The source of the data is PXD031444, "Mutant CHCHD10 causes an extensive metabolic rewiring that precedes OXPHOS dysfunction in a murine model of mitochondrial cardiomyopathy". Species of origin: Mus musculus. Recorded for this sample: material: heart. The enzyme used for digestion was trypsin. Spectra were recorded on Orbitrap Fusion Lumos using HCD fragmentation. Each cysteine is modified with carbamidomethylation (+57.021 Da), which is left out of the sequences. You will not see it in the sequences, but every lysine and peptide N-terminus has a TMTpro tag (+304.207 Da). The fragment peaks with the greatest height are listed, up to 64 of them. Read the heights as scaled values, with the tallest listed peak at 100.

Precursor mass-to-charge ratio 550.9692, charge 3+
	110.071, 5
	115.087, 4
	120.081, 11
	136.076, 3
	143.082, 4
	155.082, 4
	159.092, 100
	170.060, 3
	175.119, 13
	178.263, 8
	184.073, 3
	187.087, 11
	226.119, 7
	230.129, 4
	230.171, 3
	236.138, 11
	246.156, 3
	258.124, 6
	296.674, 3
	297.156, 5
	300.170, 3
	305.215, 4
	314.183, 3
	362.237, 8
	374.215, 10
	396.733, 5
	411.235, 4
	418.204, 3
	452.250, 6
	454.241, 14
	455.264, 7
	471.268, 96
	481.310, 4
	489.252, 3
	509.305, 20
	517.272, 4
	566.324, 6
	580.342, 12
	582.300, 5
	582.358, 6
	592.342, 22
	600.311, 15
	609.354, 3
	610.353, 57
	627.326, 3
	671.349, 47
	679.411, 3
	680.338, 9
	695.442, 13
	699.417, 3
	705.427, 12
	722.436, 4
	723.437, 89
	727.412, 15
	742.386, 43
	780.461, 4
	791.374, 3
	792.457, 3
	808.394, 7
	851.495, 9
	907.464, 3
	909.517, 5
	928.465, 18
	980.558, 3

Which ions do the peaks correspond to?
175.119 (y1); 246.156 (y2); 374.215 (y4); 471.268 (y5); 236.138 (y5 2+); 600.311 (y6); 671.349 (y7); 742.386 (y8); 928.465 (y9); 362.237 (b1); 509.305 (b2); 610.353 (b3); 723.437 (b4); 909.517 (b5); 980.558 (b6); 300.170 (y3-NH3); 454.241 (y5-NH3); 582.300 (y6-H2O); 592.342 (b3-H2O); 705.427 (b4-H2O); 481.310 (a2); 582.358 (a3); 695.442 (a4); 115.087 (internal AA-CO); 143.082 (internal AA); 155.082 (internal PG); 226.119 (internal PGA); 230.129 (internal WA-CO); 258.124 (internal WA); 297.156 (internal PGAA); 120.081 (imm(F)); 159.092 (imm(W)); 305.215 (intact tag)

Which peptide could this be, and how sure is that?
GFTLWAAEPGAAR
Reliability: firm, 99%
Not ruled out: -